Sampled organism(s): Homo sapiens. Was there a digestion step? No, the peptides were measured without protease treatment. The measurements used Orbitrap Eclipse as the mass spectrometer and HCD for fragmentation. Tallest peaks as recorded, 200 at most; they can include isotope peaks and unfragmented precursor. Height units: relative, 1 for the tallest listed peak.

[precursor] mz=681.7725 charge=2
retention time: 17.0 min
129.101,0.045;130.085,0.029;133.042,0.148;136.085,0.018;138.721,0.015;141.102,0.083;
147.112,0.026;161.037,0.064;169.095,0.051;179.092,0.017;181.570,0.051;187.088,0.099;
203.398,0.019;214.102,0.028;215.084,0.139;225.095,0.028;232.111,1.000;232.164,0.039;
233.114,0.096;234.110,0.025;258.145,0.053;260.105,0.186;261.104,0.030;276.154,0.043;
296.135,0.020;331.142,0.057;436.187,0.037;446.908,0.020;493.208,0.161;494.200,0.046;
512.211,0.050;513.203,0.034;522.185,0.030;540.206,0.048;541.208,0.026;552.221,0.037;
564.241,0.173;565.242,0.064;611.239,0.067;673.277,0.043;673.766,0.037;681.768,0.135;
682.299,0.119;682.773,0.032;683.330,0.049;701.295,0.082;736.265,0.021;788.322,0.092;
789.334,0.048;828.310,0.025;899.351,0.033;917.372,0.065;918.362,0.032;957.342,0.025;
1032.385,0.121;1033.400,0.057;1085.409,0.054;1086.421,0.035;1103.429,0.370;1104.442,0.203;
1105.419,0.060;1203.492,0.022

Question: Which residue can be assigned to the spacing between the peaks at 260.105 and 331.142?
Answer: The difference is 71.037, which corresponds to alanine (A), residue mass 71.037.

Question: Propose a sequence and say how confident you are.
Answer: C(cam)VADESHAGC(cam)EK (99%)

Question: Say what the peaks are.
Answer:
129.101	y1-H2O
130.085	y1-NH3
133.042	a1
147.112	y1
225.095	internal SH
232.111	a2
233.114	a2 iso1
258.145	y2-H2O
260.105	b2
276.154	y2
296.135	internal SHA
331.142	b3
436.187	y3
493.208	y4
552.221	y10++
564.241	y5
565.242	y5 iso1
681.768	p++
701.295	y6
788.322	y7
899.351	y8-H2O
917.372	y8
1032.385	y9
1085.409	y10-H2O
1086.421	y10-H2O iso1
1103.429	y10

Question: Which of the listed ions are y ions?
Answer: y1, y2, y3, y4, y5, y6, y7, y8, y9 and y10.

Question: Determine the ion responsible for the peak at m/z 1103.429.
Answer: The signal at m/z 1103.429 corresponds to y10, namely the last 10 residues (ADESHAGCEK), charge 1+.